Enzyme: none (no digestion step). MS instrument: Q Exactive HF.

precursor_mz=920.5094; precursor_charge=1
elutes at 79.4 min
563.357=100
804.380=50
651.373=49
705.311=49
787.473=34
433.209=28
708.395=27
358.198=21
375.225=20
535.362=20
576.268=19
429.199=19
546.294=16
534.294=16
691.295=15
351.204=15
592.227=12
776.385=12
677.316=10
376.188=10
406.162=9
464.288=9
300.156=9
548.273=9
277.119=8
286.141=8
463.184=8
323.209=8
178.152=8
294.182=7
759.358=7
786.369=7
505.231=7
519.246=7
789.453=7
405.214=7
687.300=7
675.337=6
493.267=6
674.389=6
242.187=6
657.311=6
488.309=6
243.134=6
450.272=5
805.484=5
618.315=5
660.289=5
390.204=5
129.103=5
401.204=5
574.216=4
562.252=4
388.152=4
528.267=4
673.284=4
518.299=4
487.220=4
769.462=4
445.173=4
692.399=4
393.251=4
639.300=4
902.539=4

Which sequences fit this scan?
DIGFIKLD, 0.99

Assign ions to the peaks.
375.225 y3, 488.309 y4, 692.399 y6, 805.484 y7, 286.141 b3, 433.209 b4, 546.294 b5, 674.389 b6, 787.473 b7, 769.462 b7-H2O, 405.214 a4, 518.299 a5
Likely also present: GEIEFEVV, 1+, precursor 921.46. Ions: 300.156 b3, 429.199 b4, 493.267 y4, 576.268 b5, 705.311 b6, 804.380 b7